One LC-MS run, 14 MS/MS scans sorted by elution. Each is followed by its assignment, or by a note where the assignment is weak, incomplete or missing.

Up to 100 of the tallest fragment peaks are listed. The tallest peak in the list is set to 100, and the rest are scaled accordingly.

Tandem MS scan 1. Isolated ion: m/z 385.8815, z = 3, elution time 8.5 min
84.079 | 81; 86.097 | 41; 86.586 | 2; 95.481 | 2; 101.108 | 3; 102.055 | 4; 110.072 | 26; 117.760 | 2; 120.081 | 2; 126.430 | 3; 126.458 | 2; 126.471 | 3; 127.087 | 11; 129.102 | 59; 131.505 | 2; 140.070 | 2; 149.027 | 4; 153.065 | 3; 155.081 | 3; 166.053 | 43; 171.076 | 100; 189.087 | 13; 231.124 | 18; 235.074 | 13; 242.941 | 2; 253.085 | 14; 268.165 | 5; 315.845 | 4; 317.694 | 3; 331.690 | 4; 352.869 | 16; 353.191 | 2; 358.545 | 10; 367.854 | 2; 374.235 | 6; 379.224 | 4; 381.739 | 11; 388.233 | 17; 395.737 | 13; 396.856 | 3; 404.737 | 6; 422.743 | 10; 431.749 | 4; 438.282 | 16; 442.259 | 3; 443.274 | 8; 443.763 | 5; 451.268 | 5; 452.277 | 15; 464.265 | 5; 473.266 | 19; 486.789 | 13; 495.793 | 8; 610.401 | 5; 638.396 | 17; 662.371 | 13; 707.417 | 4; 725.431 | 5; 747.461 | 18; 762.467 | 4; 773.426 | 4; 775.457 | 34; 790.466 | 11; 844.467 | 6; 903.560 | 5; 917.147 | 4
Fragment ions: none
Candidate: unknown

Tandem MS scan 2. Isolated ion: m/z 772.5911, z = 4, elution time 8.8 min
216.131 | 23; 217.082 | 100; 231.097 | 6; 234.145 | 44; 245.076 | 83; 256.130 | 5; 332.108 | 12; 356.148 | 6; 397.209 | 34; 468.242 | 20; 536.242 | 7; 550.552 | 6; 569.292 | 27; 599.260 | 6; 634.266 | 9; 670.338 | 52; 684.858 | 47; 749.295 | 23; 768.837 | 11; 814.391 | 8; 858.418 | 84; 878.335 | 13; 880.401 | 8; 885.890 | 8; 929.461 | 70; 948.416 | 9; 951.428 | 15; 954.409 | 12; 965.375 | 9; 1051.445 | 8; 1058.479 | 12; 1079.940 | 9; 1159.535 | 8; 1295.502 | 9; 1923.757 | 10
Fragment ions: none
Candidate: no reliable match

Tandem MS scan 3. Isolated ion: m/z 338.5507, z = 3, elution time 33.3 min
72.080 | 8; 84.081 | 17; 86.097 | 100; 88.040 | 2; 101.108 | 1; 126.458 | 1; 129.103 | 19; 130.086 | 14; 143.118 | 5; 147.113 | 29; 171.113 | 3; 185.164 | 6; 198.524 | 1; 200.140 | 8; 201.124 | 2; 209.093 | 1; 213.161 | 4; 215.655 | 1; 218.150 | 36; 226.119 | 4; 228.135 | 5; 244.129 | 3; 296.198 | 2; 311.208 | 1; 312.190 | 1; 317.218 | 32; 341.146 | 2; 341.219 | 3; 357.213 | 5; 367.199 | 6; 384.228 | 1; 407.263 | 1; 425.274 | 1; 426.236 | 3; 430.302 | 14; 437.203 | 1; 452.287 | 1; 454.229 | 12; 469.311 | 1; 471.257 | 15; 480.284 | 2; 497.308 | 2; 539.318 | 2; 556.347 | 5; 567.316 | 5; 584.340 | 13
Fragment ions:
  72.080 immonium V
  84.081 immonium K-NH3
  86.097 immonium L/I
  88.040 a1
  101.108 immonium K
  129.103 y1-H2O
  130.086 y1-NH3
  143.118 int(VA-CO)
  147.113 y1
  171.113 int(VA)
  185.164 int(LV-CO)
  200.140 y2-H2O
  201.124 y2-NH3
  213.161 int(LV)
  215.655 y4++
  218.150 y2
  226.119 b2-H2O
  228.135 int(LN)
  244.129 b2
  317.218 y3
  341.219 int(LNI)
  357.213 b3
  430.302 y4
  454.229 b4-NH3
  469.311 int(KLNI)
  471.257 b4
  556.347 a5
  567.316 b5-NH3
  584.340 b5
Candidate: DKLNILVAK
Reliability: 0.98
Other candidates: none
Modifications: none | Source protein: DUF676 domain-containing protein (SMACR_06554, A0A8S8ZSE8)

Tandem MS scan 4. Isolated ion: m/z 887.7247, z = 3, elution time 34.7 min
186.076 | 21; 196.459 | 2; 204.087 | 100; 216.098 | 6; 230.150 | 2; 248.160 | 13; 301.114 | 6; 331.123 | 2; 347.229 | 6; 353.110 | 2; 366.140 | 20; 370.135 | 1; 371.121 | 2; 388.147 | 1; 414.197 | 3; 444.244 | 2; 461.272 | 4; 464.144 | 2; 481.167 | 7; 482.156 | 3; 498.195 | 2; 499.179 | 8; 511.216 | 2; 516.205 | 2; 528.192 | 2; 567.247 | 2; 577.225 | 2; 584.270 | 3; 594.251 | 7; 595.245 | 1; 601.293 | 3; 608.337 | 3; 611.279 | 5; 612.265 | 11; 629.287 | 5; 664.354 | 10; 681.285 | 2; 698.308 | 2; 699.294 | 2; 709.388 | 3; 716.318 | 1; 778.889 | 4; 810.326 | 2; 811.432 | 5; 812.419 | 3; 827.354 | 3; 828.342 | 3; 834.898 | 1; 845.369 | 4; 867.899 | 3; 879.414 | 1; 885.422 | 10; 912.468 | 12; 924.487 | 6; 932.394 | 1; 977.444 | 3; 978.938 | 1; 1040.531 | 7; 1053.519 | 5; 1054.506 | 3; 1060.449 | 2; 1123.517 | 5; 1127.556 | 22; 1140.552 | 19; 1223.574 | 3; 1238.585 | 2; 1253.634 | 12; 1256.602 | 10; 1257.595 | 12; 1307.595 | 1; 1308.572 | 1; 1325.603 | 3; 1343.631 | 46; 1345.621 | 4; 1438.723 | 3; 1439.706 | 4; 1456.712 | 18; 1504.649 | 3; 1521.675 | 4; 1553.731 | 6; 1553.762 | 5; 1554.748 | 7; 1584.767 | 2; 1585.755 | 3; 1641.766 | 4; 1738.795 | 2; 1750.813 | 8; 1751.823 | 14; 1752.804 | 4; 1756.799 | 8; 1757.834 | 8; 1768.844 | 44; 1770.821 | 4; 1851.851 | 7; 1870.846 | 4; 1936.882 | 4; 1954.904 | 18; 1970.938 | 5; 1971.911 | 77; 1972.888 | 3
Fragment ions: none
Candidate: no confident match

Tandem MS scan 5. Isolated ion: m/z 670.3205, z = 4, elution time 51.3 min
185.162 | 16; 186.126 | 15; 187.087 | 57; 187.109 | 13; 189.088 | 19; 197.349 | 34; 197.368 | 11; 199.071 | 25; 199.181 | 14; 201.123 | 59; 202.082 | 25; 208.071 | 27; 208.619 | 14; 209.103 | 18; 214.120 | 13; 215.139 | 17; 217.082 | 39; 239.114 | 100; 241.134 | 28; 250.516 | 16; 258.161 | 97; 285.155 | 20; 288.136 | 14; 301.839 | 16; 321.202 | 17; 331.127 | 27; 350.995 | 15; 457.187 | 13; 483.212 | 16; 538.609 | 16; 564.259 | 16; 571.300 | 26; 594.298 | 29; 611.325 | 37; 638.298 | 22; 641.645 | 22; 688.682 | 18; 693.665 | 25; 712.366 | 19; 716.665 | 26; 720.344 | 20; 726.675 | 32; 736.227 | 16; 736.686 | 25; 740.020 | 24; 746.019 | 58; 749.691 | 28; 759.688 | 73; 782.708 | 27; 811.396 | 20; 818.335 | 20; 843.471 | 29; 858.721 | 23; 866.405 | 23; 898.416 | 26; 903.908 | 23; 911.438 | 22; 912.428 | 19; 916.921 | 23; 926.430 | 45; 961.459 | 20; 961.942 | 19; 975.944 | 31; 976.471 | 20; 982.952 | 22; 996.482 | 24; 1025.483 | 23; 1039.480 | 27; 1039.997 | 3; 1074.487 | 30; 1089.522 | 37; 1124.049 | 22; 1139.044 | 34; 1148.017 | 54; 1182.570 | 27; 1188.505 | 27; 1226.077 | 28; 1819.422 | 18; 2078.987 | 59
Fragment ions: none
Candidate: no peptide assigned

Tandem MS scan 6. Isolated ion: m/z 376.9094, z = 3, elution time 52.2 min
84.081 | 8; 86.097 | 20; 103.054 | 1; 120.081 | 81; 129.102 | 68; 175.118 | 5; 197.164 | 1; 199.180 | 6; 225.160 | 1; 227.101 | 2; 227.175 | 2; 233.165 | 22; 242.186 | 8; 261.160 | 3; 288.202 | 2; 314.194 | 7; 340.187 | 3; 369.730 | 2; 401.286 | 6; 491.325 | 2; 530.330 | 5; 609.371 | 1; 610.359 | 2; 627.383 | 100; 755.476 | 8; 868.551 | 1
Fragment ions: none
Candidate: no peptide assigned

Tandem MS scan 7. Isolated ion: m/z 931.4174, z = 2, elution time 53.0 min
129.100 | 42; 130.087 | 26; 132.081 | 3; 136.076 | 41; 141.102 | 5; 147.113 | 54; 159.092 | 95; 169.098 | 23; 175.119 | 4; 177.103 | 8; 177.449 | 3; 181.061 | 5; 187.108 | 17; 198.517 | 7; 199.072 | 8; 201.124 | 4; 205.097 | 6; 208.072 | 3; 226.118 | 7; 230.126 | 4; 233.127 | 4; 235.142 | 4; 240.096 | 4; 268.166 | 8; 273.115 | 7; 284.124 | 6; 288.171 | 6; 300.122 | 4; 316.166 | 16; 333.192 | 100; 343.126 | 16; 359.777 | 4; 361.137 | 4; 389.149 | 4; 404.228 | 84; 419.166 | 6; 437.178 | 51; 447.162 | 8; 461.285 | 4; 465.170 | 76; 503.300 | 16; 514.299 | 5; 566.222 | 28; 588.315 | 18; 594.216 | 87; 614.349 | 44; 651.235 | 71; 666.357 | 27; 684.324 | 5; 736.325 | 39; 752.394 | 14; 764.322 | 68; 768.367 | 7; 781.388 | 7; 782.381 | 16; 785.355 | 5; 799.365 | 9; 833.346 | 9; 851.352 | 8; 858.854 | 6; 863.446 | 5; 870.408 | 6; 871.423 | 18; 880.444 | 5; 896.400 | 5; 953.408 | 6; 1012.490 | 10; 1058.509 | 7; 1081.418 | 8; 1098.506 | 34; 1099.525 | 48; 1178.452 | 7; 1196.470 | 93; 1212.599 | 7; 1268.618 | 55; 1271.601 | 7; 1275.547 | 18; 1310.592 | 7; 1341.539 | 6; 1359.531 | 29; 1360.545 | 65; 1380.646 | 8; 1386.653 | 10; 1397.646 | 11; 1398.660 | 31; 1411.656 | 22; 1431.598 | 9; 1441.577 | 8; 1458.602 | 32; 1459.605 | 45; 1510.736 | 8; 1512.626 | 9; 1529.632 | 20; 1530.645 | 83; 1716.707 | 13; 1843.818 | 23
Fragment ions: none
Candidate: no confident match

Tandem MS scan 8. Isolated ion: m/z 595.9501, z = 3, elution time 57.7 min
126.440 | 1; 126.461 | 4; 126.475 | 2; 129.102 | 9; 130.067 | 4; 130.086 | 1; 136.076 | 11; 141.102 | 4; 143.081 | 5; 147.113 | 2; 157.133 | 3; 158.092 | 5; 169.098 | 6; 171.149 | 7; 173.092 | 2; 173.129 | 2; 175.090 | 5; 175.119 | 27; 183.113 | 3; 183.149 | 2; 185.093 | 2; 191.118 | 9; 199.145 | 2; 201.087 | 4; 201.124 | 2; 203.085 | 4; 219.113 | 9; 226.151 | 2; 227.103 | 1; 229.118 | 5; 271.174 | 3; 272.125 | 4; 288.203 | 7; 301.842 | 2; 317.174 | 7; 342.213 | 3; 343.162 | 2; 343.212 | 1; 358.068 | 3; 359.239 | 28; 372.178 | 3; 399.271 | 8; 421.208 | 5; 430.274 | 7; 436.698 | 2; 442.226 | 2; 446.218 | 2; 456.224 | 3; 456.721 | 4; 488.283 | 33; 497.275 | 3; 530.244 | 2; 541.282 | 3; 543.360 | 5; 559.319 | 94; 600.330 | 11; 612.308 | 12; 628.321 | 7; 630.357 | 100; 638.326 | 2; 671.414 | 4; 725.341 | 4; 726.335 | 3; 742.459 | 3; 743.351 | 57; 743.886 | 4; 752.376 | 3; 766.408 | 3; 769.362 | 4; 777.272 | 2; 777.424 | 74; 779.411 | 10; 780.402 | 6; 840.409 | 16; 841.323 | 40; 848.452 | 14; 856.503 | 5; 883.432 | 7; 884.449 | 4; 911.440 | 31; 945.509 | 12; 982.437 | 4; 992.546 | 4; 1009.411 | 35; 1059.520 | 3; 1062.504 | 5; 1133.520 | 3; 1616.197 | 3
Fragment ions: none
Candidate: none found

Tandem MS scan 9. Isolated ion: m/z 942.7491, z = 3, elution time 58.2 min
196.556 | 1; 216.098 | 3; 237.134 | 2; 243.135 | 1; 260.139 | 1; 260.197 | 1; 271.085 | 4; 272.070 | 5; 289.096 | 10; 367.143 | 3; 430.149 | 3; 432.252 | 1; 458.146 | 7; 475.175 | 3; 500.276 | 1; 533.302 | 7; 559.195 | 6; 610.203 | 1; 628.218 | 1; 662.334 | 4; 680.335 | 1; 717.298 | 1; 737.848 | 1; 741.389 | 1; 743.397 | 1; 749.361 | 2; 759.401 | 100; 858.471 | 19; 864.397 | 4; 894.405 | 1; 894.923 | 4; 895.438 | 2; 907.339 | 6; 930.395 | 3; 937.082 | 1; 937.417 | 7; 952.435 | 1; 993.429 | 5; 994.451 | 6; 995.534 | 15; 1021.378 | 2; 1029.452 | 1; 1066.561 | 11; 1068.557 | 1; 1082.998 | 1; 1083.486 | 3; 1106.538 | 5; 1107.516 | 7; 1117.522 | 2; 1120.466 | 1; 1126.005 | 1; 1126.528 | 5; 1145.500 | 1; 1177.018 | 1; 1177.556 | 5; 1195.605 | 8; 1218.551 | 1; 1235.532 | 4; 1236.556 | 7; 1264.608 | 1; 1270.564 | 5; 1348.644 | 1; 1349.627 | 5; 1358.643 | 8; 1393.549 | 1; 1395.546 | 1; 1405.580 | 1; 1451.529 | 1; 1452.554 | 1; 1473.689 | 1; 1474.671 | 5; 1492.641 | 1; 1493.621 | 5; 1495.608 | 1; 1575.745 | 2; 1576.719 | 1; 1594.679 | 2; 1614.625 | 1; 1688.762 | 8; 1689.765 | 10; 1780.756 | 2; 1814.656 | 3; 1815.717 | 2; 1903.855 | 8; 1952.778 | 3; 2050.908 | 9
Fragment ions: none
Candidate: no peptide assigned

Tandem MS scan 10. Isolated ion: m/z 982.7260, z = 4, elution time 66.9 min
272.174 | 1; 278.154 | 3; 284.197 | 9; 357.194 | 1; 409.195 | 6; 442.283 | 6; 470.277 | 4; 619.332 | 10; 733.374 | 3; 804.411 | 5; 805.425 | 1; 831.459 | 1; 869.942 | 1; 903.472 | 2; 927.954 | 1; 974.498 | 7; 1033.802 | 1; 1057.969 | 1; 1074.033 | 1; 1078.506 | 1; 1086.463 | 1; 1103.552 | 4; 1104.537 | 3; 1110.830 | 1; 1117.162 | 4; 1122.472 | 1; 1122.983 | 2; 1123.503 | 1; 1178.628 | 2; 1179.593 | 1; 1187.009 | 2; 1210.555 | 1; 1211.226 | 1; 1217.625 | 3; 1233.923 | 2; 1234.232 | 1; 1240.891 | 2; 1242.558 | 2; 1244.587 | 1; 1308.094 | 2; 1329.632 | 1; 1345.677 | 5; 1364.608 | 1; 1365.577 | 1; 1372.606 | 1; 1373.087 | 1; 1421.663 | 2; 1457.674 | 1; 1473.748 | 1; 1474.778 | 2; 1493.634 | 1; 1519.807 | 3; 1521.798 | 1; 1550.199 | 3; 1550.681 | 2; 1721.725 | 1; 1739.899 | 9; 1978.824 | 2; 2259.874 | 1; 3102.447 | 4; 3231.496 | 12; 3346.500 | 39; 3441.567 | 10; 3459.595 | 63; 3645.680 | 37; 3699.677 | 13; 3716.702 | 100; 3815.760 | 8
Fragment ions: none
Candidate: no confident match
Some peaks fit a peptide that may have been co-isolated: IVAWLDENQQATREEYEDHQKELEAVANPIMMK (4+), giving y2 278.154, b3 284.197, y3 409.195, b4 470.277, y5 619.332, y6 733.374, y7 804.411, y10 1103.552, y12 1345.677, y26 3102.447, y27 3231.496, y29 3459.595, y30 3645.680

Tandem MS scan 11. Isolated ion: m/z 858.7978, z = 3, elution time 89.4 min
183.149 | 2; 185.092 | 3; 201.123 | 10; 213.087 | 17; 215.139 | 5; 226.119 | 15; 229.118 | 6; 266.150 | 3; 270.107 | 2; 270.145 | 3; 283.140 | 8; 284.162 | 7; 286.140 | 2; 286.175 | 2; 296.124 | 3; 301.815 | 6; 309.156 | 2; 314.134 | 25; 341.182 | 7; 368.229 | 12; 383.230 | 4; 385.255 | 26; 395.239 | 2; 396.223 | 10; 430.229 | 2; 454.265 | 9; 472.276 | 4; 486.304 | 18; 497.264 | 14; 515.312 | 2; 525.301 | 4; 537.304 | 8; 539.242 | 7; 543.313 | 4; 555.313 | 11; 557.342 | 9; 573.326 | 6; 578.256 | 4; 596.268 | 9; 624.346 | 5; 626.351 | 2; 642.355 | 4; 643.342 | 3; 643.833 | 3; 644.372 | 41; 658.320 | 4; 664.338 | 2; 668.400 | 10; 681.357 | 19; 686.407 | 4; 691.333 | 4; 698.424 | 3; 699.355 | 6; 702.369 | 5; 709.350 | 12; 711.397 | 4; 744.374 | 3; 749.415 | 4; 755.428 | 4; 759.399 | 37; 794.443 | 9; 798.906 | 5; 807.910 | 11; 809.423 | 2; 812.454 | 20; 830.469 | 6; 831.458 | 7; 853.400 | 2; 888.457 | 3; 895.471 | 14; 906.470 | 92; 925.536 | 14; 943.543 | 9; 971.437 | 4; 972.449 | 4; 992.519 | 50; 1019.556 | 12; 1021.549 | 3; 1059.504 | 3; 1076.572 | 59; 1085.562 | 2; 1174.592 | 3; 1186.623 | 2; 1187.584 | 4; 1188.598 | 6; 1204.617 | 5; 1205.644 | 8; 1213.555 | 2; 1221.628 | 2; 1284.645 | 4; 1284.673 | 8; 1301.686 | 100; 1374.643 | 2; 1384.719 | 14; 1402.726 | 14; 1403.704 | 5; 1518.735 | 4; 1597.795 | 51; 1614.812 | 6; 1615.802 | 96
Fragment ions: none
Candidate: none found

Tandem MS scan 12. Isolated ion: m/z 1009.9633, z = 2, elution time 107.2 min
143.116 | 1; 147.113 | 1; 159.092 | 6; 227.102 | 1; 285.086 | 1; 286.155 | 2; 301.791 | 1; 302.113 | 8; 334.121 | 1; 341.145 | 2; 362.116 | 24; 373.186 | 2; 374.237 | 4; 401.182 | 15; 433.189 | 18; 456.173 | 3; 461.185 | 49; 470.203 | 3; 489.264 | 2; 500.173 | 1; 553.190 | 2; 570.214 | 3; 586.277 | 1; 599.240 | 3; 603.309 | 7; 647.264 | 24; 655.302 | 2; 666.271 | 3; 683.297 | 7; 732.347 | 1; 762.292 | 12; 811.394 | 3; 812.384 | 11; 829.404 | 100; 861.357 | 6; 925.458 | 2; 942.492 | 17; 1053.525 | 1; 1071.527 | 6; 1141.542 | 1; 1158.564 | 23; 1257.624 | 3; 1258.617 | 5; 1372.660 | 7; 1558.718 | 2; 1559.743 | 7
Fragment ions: none
Candidate: unassigned

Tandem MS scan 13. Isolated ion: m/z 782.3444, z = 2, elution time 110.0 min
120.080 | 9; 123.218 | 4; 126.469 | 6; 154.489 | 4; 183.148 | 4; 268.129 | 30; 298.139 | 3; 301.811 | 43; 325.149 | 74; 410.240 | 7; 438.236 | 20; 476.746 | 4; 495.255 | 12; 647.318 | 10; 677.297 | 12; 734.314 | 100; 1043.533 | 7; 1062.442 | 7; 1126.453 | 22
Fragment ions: none
Candidate: none found

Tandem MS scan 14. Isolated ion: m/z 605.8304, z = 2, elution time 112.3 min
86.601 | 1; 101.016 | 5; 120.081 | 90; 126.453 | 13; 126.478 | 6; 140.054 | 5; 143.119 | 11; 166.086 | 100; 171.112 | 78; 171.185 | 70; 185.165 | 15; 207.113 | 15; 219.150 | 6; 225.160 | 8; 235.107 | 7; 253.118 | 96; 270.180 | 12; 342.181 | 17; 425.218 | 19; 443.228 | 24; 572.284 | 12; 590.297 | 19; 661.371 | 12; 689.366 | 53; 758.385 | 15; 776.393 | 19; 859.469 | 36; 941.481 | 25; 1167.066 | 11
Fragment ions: none
Candidate: unknown

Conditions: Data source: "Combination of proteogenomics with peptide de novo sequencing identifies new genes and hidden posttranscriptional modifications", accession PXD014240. Derived from Sordaria macrospora. Mycelium ground in liquid nitrogen, buffer extraction, ethanol precipitation, trypsin or GluC digestion; fractionated peptides on Ultimate 3000 nanoLC with Q Exactive HF, or unfractionated on Orbitrap Fusion Lumos for label-free quantification and PRM; PEAKS searches. Experimental condition: strain: R19027 (wild type); genotype: wild type; genome: PRJNA391581; material: mycelium; time: 7 days; medium: BMM liquid medium; method: trypsin digestion, pH 8. Proteolysis: trypsin.